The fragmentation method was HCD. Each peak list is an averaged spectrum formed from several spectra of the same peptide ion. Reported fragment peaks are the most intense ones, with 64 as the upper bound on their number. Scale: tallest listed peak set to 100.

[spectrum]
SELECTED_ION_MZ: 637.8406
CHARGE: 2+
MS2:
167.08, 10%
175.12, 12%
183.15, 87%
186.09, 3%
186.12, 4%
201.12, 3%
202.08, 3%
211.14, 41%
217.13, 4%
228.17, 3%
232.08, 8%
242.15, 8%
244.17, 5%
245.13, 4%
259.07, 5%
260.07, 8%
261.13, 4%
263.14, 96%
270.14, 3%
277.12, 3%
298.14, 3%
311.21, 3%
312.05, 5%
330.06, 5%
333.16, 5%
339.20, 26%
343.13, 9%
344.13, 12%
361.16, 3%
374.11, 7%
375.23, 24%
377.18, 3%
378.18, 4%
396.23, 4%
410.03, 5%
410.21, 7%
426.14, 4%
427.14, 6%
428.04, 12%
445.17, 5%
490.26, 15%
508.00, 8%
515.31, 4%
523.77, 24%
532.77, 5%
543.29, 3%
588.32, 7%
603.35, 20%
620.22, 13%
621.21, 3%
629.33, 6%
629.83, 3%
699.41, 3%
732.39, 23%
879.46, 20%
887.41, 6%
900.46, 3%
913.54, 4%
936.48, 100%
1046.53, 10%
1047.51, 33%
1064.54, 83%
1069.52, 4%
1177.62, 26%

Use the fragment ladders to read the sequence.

Taking the precursor at m/z 637.8406 with its charge of 2+, we get a neutral mass of 1273.667 Da.

y ions: C-terminus first, starting mass water plus a proton (19.018):
y1 175.12: +156.10 = R
y3 375.23: +200.11 = a gap that may be L/I + S, or T + V (this step gives no order)
y4 490.26: +115.03 = D
y5 603.35: +113.09 = L/I
y6 732.39: +129.04 = E
y7 879.46: +147.07 = F
y8 936.48: +57.02 = G
y9 1064.54: +128.06 = Q
y10 1177.62: +113.08 = L/I
MH+ - last y ion: 97.05 = P

b ions in order from the N-terminus, measured from a proton (1.007):
b2 211.14: +210.13 = a gap that may be L/I + P (this step gives no order)
b3 339.20: +128.06 = Q
b4 396.23: +57.03 = G
b5 543.29: +147.06 = F

Putting the steps together: PLQGFELD[200.11 Da]R. This is not a full sequence. Read L as L or I.

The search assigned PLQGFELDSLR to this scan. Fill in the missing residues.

- SL: calculated 200.116, observed 200.11
Its calculated mass is 1273.667 Da, and the precursor gives 1273.667.

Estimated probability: 99%
Peak labels:
mz,ion
175.12,y1
183.15,a2
186.09,internal QG
201.12,internal SL
211.14,b2
242.15,internal LQ
277.12,internal FE
311.21,a3
333.16,internal QGF
339.20,b3
375.23,y3
396.23,b4
490.26,y4
515.31,a5
523.77,y9-18^2
532.77,y9^2
543.29,b5
603.35,y5
629.33,p-17^2
629.83,p-17^2 iso1
732.39,y6
879.46,y7
936.48,y8
1046.53,y9-18
1047.51,y9-17
1064.54,y9
1177.62,y10